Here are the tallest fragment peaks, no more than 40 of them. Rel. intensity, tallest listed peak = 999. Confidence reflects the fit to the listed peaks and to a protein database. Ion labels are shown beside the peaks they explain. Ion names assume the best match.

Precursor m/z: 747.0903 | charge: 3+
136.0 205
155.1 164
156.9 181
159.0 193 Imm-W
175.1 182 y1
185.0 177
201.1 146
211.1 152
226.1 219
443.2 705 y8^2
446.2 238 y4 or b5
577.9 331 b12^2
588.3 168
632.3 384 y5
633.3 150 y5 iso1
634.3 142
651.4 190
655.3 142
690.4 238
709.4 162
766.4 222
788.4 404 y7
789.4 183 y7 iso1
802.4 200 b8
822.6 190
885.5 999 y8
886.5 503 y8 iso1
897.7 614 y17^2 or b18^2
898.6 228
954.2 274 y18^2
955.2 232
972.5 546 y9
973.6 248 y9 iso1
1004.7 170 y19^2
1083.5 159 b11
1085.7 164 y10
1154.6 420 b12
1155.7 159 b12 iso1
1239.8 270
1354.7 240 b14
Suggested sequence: GSSTLTVRPALALSPGVWASLR (confidence 0.99)
Precursor error: +0.3 ppm | Explained intensity: 69%

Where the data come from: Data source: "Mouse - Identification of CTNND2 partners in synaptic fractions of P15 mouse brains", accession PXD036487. Sample origin: Mus musculus. Sample details: strain: Swiss; material: brain synaptic membrane fraction; time: postnatal day 15. Protein digestion was performed with trypsin. MS2 spectra: HCD, acquired on Orbitrap Fusion. The fragment scans are low resolution (about ±0.5 m/z).